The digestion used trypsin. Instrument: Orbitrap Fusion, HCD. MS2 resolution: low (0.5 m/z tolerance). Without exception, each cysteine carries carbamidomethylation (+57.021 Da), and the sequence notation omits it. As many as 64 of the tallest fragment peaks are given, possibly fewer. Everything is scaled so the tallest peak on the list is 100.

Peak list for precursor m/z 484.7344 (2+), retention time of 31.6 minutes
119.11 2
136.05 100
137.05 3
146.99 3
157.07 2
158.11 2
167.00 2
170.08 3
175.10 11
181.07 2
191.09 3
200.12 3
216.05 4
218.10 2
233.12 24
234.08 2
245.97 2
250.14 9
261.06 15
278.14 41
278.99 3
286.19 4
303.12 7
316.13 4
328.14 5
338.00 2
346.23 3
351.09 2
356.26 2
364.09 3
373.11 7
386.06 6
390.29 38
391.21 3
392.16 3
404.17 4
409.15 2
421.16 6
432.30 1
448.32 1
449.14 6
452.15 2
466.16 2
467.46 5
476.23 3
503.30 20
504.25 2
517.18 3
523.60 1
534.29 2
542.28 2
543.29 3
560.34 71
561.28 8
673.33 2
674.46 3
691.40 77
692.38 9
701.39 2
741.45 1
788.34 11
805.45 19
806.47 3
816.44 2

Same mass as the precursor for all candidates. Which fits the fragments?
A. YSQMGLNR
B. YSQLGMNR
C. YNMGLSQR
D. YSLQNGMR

C (YNMGLSQR). Series b and y, matched ions: 2 for A, 2 for B, 11 for C and 4 for D.

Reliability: near certain
Labelled peaks: y1 = 175.10 | y2 = 303.12 | y3 = 390.29 | y4 = 503.30 | y5 = 560.34 | y6 = 691.40 | y6++ = 346.23 | y7 = 805.45 | b2 = 278.14 | b3 = 409.15 | b4 = 466.16 | y2-NH3 = 286.19 | y5-NH3 = 543.29 | y6-H2O = 673.33 | y7-NH3 = 788.34 | b2-NH3 = 261.06 | b3-NH3 = 392.16 | b4-NH3 = 449.14 | a2 = 250.14 | y4 13C = 504.25 | y6 13C = 692.38 | y7 13C = 806.47